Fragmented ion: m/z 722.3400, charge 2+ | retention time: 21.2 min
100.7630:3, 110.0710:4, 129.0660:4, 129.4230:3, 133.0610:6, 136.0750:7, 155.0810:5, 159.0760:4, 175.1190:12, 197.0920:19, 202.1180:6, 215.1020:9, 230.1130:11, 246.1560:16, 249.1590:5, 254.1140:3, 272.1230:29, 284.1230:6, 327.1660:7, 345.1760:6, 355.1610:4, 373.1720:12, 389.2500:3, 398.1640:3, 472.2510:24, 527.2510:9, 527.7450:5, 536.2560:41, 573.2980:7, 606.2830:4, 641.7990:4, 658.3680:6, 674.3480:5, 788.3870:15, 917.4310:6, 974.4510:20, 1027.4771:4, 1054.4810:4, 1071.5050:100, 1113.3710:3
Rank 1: [+42.0106]-TAGTPGENTTPEAR
How sure: very high, 99%
Alternative assignments: -
PTMs: acetylation on the N-terminus
Chemical formula: C58H94N18O25
Share of listed intensity explained: 89%
Cleavages seen: 11 of 13
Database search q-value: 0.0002
Neutral mass: 1442.665 Da
Stretches of unproven order: T1-A2, P11-E12
Fragment ions:
129.0660	int. AG
155.0810	int. PG
159.0760	int. GT
175.1190	y1
197.0920	b2-H2O
215.1020	b2
230.1130	int. AGT
246.1560	y2
254.1140	b3-H2O
272.1230	b3
284.1230	int. PGE
327.1660	int. AGTP
345.1760	a4
355.1610	b4-H2O
373.1720	b4
398.1640	int. PGEN
472.2510	y4
527.2510	b6
527.7450	y10-NH3²⁺
536.2560	y10²⁺
573.2980	y5
606.2830	y12-H2O²⁺
641.7990	y13-H2O²⁺
674.3480	y6
788.3870	y7
917.4310	y8
974.4510	y9
1054.4810	y10-NH3
1071.5050	y10

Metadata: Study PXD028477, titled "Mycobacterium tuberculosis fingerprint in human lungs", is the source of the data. Species in the dataset: Homo sapiens and Mycobacterium tuberculosis H37Rv. Sample details: material: exhaled breath condensate; extract: total protein, trypsin digest. Cleavage enzyme: trypsin. Instrument for these spectra: Q Exactive HF-X.